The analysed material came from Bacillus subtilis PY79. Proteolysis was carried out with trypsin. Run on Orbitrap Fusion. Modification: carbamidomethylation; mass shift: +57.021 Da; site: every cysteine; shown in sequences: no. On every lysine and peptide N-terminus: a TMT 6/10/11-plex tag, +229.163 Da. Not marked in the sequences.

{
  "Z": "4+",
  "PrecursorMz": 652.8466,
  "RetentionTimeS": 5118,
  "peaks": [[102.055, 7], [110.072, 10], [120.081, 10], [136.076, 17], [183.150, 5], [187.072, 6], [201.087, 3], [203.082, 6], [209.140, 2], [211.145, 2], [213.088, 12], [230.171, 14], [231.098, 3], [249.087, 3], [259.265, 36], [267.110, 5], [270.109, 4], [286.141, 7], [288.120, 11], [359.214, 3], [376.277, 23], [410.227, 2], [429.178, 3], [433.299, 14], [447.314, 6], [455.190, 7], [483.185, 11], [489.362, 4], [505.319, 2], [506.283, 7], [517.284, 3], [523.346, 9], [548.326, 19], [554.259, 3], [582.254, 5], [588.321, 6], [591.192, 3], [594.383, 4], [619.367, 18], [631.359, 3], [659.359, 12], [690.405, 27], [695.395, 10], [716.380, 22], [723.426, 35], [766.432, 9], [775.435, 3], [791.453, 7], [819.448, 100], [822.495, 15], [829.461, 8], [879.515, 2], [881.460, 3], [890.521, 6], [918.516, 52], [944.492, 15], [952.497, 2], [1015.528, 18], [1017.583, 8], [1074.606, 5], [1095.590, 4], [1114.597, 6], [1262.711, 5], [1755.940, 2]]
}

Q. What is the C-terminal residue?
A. Lysine (K)

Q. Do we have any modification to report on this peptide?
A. Yes, the following: deamidation on N21.

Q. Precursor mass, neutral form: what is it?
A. The value is 2607.357 Da, the product of (m/z − 1.00728) and 4.

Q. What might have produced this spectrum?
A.
1) TADAAGLDAVVLGDGTADAFN(+0.98)GK, probability 99%

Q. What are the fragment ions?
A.
* 120.081 = immonium F
* 230.171 = tag ion
* 270.109 = TAD-H2O internal
* 286.141 = GLD internal
* 288.120 = TAD internal
* 376.277 = y1
* 433.299 = y2
* 517.284 = b3
* 548.326 = y3
* 588.321 = b4
* 631.359 = a5
* 659.359 = b5
* 695.395 = y4
* 716.380 = b6
* 766.432 = y5
* 829.461 = b7
* 881.460 = y6
* 944.492 = b8
* 952.497 = y7
* 1015.528 = b9
* 1114.597 = b10